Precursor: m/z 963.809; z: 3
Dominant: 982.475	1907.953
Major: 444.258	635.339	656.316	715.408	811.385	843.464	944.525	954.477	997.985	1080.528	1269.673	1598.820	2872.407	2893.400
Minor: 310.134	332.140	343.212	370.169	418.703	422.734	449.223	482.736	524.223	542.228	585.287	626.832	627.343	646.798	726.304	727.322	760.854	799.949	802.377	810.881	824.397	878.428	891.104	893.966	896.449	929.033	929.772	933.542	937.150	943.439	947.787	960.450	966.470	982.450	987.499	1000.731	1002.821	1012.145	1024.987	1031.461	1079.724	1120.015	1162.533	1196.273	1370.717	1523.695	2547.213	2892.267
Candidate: AFTQHAPAASPPDPMTPDLTQSAITPAR
P(correct): 0.90
Mods: none
Formula: C126H197N35O41S
Matched intensity: 61%
Bond coverage: 14 of 27
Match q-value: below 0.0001
Source protein: Sulfate adenylyltransferase subunit 2 (cysD, A0A0H3C6X6)
Protein positions: 2-29
Residues the ladder does not order: A1-F2, T3-H5, P7-A8, P11-D13, P14-M15, P17-L19, S22-I24, P26-R28
Peak assignments:
y3: 343.212
y4: 444.258
y7: 715.408
y8: 843.464
y9: 944.525
y12: 1269.673
y12++: 635.339
y13: 1370.717
y15: 1598.820
y18: 1907.953
y18++: 954.477
y19++: 997.985
y26+++: 891.104
b5: 585.287
b6: 656.316
b8: 824.397
b10: 982.475
b16++: 810.881
b25: 2547.213
y12-NH3++: 626.832
y20-NH3++: 1024.987
b9-NH3: 878.428
b10-H2O++: 482.736
b16-NH3++: 802.377
internal PDPMT: 542.228
b16++ isotope: 811.385

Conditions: This one is from Caulobacter vibrioides NA1000. Recorded for this sample: strain: NA1000; material: whole cells. The digesting enzyme was trypsin. Recorded on timsTOF Pro.